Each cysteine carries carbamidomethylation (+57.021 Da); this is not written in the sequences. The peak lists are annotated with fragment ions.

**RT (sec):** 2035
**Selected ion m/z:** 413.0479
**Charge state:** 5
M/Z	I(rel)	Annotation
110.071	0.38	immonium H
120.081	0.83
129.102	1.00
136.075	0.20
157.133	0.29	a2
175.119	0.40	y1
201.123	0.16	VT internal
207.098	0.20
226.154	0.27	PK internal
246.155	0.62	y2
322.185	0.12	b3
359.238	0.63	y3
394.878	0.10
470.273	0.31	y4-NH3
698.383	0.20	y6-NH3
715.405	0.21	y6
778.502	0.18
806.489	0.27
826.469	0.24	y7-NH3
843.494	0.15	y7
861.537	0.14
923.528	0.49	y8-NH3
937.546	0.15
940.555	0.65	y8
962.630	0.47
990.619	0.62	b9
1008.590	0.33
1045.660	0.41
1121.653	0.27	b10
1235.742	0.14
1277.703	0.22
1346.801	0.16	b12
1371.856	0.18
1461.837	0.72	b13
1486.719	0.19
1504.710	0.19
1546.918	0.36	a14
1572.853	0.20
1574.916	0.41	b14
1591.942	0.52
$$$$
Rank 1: AIHAKRVTIMPKDIQLAR
Confidence: confident
PTMs: none
Elemental formula: C91H161N29O23S
Precursor error: -0.5 ppm
Intensity explained: 56%
Backbone bonds with an ion: 10 of 17
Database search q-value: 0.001
Precursor neutral mass: 2060.203 Da
Residues the ladder does not order: A1-H3, A4-I9

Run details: The biological source of the sample is Mus musculus. The sample: extract: 80% acetonitrile supernatant, HLB solid phase extraction, reduced and alkylated peptides. No digest: the peptides were measured without adding a protease. Instrument of acquisition: Q Exactive.